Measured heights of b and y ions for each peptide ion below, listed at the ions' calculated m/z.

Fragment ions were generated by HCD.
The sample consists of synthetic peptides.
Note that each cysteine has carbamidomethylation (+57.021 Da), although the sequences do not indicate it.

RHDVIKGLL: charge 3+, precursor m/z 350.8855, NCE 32
132.102	40	y1
147.587	35	b2++
205.101	49	b3++
245.186	3	y2
254.635	11	b4++
294.167	26	b2
403.735	27	b7++
409.194	100	b3
430.302	21	y4
460.277	2	b8++
508.263	50	b4
543.386	8	y5
621.347	30	b5
749.442	6	b6
806.463	6	b7

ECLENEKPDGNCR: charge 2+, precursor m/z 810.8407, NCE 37
175.119	5	y1
290.081	34	b2
335.150	5	y2
403.165	13	b3
506.214	65	y4
532.207	5	b4
621.241	6	y5
666.304	4	y11++
718.294	100	y6
846.389	22	y7
975.431	9	y8
1089.474	16	y9
1218.517	15	y10
1331.601	5	y11

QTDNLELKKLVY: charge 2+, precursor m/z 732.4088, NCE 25
182.081	13	y1
230.114	11	b2
281.150	22	y2
345.140	8	b3
394.234	3	y3
459.183	3	b4
522.329	16	y4
535.796	4	b9++
560.342	11	y9++
572.267	6	b5
592.338	30	b10++
617.856	9	y10++
641.872	100	b11++
650.424	13	y5
668.380	10	y11++
763.508	14	y6
814.394	5	b7
892.550	19	y7
942.489	5	b8
1005.634	5	y8
1070.584	12	b9
1119.677	8	y9
1234.704	11	y10

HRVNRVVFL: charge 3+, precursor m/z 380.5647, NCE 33
132.102	31	y1
147.587	2	b2++
279.170	9	y2
294.167	3	b2
332.194	100	b5++
381.728	48	b6++
423.763	2	y7++
431.262	68	b7++
501.814	3	y8++
504.796	15	b8++
507.279	3	b4
762.448	2	b6
861.517	4	b7

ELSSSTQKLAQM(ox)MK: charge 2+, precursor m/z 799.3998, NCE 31
147.113	42	y1
243.134	42	b2
278.153	33	y2
330.166	17	b3
425.189	25	y3
547.788	8	y9++
553.247	25	y4
591.305	25	y10++
624.284	58	y5
634.820	33	y11++
660.827	17	b12++
678.336	100	y12++
734.879	33	y13++
737.368	58	y6
861.431	8	b8
865.463	33	y7
974.515	17	b9
993.522	25	y8
1045.552	25	b10
1094.570	50	y9
1173.611	8	b11
1181.602	25	y10
1268.634	17	y11
1355.666	33	y12

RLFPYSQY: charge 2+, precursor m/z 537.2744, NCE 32
182.081	61	y1
257.660	9	b4++
270.192	8	b2
310.140	5	y2
382.708	5	b6++
397.172	4	y3
417.261	100	b3
514.314	6	b4
657.288	6	y5
677.377	70	b5
764.409	35	b6
892.468	34	b7

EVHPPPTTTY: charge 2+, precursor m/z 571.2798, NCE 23
182.081	95	y1
229.118	2	b2
283.129	100	y2
329.171	2	b6++
366.177	23	b3
379.695	4	b7++
384.177	13	y3
430.219	5	b8++
463.230	27	b4
480.743	16	b9++
485.224	2	y4
560.283	3	b5
582.277	3	y5
657.336	2	b6
679.330	1	y6
758.383	34	b7
776.383	13	y7
859.431	69	b8
913.441	4	y8
960.479	69	b9

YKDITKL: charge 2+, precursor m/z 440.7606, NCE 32
132.102	29	y1
260.197	59	y2
292.166	29	b2
359.229	31	y6++
361.245	50	y3
375.213	6	b6++
407.193	30	b3
474.329	19	y4
520.277	11	b4
589.356	100	y5
621.324	10	b5
717.451	39	y6
749.419	6	b6

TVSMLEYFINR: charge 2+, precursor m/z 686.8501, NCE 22
201.123	50	b2
288.155	14	b3
289.162	15	y2
402.246	16	y3
419.196	8	b4
477.756	7	y7++
532.280	9	b5
549.314	22	y4
586.792	16	y9++
712.378	42	y5
841.420	53	y6
954.504	40	y7
1085.545	17	y8
1172.577	100	y9

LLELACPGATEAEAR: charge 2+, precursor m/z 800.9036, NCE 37
175.119	10	y1
227.175	41	b2
246.156	18	y2
356.218	33	b3
375.199	3	y3
446.236	11	y4
451.222	5	y9++
469.302	4	b4
531.238	2	y10++
540.339	2	b5
575.278	3	y5
676.326	8	y6
747.363	5	y7
804.385	14	y8
901.437	100	y9
1061.468	41	y10
1132.505	34	y11
1245.589	11	y12
1374.632	9	y13

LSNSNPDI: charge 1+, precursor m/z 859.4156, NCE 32
201.123	22	b2
247.129	8	y2
315.166	12	b3
344.182	100	y3
402.198	8	b4
458.225	11	y4
516.241	13	b5
613.294	2	b6

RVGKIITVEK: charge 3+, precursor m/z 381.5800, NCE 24
147.113	19	y1
221.150	7	b4++
238.639	1	y4++
256.177	3	b2
276.155	17	y2
277.692	47	b5++
295.181	14	y5++
313.198	11	b3
334.234	29	b6++
351.723	10	y6++
375.224	20	y3
384.758	6	b7++
434.292	7	b8++
441.293	92	b4
476.271	100	y4
498.814	13	b9++
554.377	33	b5
589.356	73	y5
667.461	3	b6
702.440	10	y6